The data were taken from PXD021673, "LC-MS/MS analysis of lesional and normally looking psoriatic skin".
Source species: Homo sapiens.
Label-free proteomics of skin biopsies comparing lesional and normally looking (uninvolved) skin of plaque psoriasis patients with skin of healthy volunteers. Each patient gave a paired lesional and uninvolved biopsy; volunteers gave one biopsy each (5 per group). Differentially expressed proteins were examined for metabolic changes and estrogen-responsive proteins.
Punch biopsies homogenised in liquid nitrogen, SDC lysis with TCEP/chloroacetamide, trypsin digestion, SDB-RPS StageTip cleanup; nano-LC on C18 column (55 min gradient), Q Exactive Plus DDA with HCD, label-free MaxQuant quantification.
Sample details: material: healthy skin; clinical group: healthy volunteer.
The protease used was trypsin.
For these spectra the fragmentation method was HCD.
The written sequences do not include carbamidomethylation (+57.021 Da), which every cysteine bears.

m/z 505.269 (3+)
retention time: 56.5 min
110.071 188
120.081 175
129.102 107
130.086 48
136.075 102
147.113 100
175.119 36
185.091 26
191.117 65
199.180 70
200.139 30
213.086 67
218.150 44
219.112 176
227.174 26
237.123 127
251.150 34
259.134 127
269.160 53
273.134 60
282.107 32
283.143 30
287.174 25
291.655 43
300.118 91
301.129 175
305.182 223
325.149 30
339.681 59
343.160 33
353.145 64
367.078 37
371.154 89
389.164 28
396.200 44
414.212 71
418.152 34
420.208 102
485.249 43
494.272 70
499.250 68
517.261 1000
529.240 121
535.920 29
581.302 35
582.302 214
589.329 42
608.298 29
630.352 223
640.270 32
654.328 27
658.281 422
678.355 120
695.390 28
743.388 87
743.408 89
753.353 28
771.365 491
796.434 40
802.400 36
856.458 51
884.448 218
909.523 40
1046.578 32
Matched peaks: 147.113 [y1 +K]; 218.150 [y2 +A]; 305.182 [y3 +S]; 420.208 [y4 +D]; 517.261 [y5 +P]; 259.134 [y5²⁺]; 301.129 [b2 +HY]; 414.212 [b3 +I]; 529.240 [b4 +D]; 658.281 [b5 +E]; 771.365 [b6 +L]; 884.448 [b7 +L]; 129.102 [y1-H2O]; 130.086 [y1-NH3]; 200.139 [y2-H2O]; 287.174 [y3-H2O]; 499.250 [y5-H2O]; 396.200 [b3-H2O]; 640.270 [b5-H2O]; 753.353 [b6-H2O]; 273.134 [a2]; 856.458 [a7]; 185.091 [internal PD-CO]; 199.180 [internal LL-CO]; 213.086 [internal PD]; 227.174 [internal LL]; 282.107 [internal PDS-H2O]; 300.118 [internal PDS]; 371.154 [internal PDSA]; 110.071 [imm(H)]; 136.075 [imm(Y)]
Proposed peptide: HYIDELLIPDSAK 99%
Modified residues: none | Elemental formula: C69H108N16O22 | Theoretical neutral mass: 1512.7824 Da | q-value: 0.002 | Termini: one end was not made by the enzyme | Order taken from the database: H1-Y2